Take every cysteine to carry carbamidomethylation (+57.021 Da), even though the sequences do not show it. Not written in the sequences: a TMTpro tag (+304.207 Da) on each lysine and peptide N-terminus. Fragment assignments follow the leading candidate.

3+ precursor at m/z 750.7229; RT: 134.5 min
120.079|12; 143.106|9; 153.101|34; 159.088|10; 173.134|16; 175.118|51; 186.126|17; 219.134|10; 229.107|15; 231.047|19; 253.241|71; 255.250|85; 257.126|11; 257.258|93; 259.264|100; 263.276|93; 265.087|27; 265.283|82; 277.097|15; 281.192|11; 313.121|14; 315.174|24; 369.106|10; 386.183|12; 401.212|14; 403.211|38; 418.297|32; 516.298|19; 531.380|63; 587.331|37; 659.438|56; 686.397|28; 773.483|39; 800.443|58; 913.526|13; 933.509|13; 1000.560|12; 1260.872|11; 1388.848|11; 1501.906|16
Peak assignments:
y1 +R	175.118
y3 +PM	403.211
y4 +L	516.298
y5 +A	587.331
y6 +V	686.397
y7 +N	800.443
y8 +L	913.526
y9 +S	1000.560
b1 +L	418.297
b2 +L	531.380
b3 +Q	659.438
b4 +N	773.483
b5 +C	933.509
y3-NH3	386.183
Possible peptides:
* LLQNCSDDSLNVALPMR | 99%
Chemical formula: C88[13C]7H161N25[15N]2O31S2 | Precursor error: -0.0 ppm | Matched intensity: 36% | Cleavages seen: 13 of 16 | Residues the ladder does not order: S6-D8, P15-M16

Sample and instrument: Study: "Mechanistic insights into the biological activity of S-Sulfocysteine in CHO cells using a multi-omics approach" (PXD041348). Sample organism: Cricetulus griseus. Sample details: run type: fraction series; strain: CHO-K1 GS; material: cells; extract: tryptic peptides, high pH reversed-phase fraction; fraction: fraction 3. Proteolysis: trypsin. MS instrument: timsTOF Pro.